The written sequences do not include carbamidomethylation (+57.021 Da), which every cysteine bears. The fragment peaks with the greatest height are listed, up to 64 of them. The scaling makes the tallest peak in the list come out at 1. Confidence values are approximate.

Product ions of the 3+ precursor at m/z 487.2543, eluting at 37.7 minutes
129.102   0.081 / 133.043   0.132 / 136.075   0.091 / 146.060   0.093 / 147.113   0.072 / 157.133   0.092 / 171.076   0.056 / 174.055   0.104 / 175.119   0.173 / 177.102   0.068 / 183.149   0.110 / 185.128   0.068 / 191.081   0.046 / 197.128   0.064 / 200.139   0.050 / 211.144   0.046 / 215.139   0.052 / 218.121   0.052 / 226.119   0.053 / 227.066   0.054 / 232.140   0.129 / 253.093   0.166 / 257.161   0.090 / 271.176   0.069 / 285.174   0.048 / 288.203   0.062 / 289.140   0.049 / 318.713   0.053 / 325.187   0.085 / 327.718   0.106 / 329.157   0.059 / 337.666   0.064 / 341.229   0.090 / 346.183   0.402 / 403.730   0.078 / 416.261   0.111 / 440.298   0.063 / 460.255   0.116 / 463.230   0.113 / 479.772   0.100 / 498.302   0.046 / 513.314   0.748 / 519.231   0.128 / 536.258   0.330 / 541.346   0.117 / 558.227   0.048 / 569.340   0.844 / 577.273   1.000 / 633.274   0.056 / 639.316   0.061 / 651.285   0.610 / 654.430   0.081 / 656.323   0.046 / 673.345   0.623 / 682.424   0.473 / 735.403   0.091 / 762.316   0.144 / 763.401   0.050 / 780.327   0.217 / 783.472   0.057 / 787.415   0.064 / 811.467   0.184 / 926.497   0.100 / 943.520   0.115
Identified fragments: 175.119 y1 +R | 288.203 y2 +I | 416.261 y4 +GA | 513.314 y5 +P | 257.161 y5^2+ | 673.345 y6 +C | 253.093 b2 +HD | 463.230 b4 +PL | 577.273 b5 +N | 289.140 b5^2+ | 337.666 b6^2+ +P | 787.415 b7 +L | 271.176 y2-17 | 341.229 y3-18 | 329.157 b6-17^2+ | 226.119 internal PGA | 325.187 internal PLN | 133.043 C(cam) immonium
First choice: HDPLNPLCPGAIR [very strong]
Calculated mass: 1458.7402 Da; Share of listed intensity explained: 38%; Cleavages seen: 9 of 12; Species: Homo sapiens

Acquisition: The sample comes from Homo sapiens. Protease used: trypsin. Measured on Orbitrap Fusion Lumos (HCD).